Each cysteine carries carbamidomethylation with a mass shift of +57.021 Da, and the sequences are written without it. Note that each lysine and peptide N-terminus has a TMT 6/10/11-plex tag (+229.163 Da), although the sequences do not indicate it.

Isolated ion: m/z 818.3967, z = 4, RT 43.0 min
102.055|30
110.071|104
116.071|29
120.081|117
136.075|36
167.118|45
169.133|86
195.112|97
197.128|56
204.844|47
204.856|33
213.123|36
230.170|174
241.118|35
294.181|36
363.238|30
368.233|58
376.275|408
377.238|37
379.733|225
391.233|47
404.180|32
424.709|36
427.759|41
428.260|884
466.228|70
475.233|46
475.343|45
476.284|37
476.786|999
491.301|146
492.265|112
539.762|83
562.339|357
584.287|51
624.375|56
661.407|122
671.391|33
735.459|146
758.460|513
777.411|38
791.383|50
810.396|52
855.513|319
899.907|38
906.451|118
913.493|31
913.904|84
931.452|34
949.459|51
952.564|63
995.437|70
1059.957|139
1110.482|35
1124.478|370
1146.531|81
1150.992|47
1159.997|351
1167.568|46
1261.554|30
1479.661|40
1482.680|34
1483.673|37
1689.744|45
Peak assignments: 376.28 -> y1, 491.30 -> y2, 562.34 -> y3, 661.41 -> y4, 758.46 -> y5, 379.73 -> y5++, 855.51 -> y6, 428.26 -> y6++, 952.56 -> y7, 476.79 -> y7++, 791.38 -> b6, 949.46 -> b8, 1167.57 -> b10, 1689.74 -> b14, 913.90 -> b15++, 995.44 -> b16++, 1059.96 -> b17++, 1124.48 -> b18++, 1160.00 -> b19++, 931.45 -> b8-H2O, 1150.99 -> b19-H2O++, 167.12 -> internal PP-CO, 169.13 -> internal PV-CO, 195.11 -> internal PP, 197.13 -> internal PV, 294.18 -> internal PPV, 391.23 -> internal PPPV, 102.06 -> Imm-E, 110.07 -> Imm-H, 120.08 -> Imm-F, 136.08 -> Imm-Y, 230.17 -> intact tag
Sequences that fit:
#1 SMTGGQGTFAMEFDHYEEAPPPVADK [very high]
PTMs: only the fixed ones
Elemental formula: C139[13C]8H218N32[15N]2O46S2
Calculated mass: 3269.5415 Da
Precursor error: +4.9 ppm
Share of listed intensity explained: 79%
Backbone bonds with an ion: 15 of 25
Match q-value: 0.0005
Protein match: Elongation factor G (fusA, A0A6P1ZPD8)
Protein positions: 651-676
Order not fixed by the main ion series: S1-Q6, G7-T8, F9-A10, M11-D14

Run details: The sample originates from Oceanidesulfovibrio marinus. Recorded for this sample: run type: fraction series; strain: CS1; material: cells. Proteins were cut into peptides with trypsin. The mass spectrometer used was Q Exactive Plus, with HCD as the fragmentation method.